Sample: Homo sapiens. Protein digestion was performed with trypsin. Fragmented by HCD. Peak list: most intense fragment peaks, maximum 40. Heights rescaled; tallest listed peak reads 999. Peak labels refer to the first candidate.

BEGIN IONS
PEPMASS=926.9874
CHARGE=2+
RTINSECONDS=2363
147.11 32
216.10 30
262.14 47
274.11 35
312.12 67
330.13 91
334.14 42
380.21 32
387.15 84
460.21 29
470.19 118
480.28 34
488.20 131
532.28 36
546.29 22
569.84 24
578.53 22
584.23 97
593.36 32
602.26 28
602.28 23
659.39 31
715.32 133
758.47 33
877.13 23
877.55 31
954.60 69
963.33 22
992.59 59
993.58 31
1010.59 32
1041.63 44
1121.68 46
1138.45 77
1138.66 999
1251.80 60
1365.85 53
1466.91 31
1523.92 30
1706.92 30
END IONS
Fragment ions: 1138.66 is y10, 715.32 is b7, 488.20 is b5, 470.19 is b5-H2O, 584.23 is b6-H2O, 330.13 is b3, 387.15 is b4, 312.12 is b3-H2O, 262.14 is y2, 274.11 is int(SEG), 480.28 is int(PSPVV), 147.11 is y1, 659.39 is y5, 216.10 is int(TN), 460.21 is a5, 569.84 is y10++
What it could be:
#1 [Acetyl]-ASEGTNIPSPVVRQIDK (90%)
Calculated mass: 1851.9690 Da; Precursor mass error: -4.7 ppm; Matched intensity: 69%; Cleavages seen: 7 of 16; Protein match: Tripartite motif-containing protein 2 (TRIM2, Q9C040); Protein's organism: Homo sapiens; Measured neutral mass: 1851.960 Da; Residues the ladder does not order: A1-E3, N6-I7, P8-V12, R13-I15